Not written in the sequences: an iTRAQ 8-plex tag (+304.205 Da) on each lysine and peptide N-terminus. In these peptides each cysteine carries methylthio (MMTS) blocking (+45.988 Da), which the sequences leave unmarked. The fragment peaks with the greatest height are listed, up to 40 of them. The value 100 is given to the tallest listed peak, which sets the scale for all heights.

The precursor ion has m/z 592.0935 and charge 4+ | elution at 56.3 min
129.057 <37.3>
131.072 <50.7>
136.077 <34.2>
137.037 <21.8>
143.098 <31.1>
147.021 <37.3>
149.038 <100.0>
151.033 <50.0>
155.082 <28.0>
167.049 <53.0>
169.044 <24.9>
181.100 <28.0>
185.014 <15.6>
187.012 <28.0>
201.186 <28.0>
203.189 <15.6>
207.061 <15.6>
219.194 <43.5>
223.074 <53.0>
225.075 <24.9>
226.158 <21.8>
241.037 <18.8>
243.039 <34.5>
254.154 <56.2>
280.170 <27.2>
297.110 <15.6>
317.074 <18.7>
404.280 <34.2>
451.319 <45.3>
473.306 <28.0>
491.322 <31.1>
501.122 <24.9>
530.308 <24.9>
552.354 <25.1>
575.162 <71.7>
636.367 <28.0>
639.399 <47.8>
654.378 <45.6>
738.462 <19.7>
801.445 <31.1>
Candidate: VSYFPTVPGVYIVSTK, probability 90%
PTMs: only the fixed ones | Precursor mass error: -4.5 ppm | Bond coverage: 6 of 15 | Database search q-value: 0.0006 | Protein: Filamin-B (FLNB, O75369) | Taxon: Homo sapiens
Peak labels: 451.319 is y1, 639.399 is y3, 738.462 is y4, 404.280 is b1, 654.378 is b3, 801.445 is b4, 473.306 is b2-H2O, 636.367 is b3-H2O, 136.077 is imm. Y

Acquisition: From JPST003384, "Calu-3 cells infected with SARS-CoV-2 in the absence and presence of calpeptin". Source organism: Homo sapiens. The sample: strain: Calu-3; material: cells. The protein sample was treated with trypsin for digestion. Data were collected on TripleTOF 5600.